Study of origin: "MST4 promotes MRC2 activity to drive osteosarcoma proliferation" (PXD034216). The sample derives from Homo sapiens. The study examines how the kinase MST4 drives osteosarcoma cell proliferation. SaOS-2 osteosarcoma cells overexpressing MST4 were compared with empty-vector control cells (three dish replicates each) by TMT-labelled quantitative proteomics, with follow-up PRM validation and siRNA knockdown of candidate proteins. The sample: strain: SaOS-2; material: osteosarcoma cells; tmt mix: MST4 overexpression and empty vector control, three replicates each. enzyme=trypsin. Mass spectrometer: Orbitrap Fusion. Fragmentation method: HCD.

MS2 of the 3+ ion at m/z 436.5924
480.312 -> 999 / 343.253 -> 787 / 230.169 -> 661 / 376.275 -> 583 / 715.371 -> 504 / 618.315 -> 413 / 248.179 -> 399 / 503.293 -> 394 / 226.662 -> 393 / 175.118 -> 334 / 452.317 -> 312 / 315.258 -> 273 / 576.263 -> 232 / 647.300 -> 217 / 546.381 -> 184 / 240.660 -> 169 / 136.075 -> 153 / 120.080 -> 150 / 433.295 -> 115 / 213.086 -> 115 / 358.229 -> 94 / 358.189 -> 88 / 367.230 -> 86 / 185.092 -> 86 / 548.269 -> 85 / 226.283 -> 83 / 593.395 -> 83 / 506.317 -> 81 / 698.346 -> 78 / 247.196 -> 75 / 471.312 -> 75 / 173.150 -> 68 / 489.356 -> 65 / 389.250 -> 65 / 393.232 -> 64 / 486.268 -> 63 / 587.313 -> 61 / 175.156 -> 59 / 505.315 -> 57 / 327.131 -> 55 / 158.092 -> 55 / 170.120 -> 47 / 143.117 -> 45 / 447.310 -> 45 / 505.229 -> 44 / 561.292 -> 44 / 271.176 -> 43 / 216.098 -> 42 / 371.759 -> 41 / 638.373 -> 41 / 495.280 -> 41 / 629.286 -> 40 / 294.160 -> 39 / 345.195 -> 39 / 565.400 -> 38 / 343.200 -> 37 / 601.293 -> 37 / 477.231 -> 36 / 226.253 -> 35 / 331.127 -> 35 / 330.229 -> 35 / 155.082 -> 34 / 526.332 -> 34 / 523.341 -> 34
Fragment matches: 158.092 (y1-NH3) | 175.118 (y1) | 185.092 (internal-PD-CO) | 213.086 (internal-PD) | 216.098 (internal-NT) | 230.169 (tag ion) | 240.660 (b2^2) | 271.176 (y2-NH3) | 315.258 (a1) | 327.131 (internal-PDN) | 343.253 (b1) | 358.189 (y6^2) | 389.250 (y3) | 452.317 (a2) | 480.312 (b2) | 486.268 (y4-NH3) | 503.293 (y4) | 565.400 (a3) | 593.395 (b3) | 601.293 (y5-NH3) | 618.315 (y5) | 698.346 (y6-NH3) | 715.371 (y6)
Putative peptide: [TMT6plex]-LHLPDNTLR, 99%
Modifications: a TMT 6/10/11-plex tag on the N-terminus
Calculated mass: 1306.7560 Da
Matched intensity: 58%
Bonds covered: 7 of 8
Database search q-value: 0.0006
Source protein: Interleukin-27 receptor subunit alpha (IL27RA, Q6UWB1)
Stretches of unproven order: T7-L8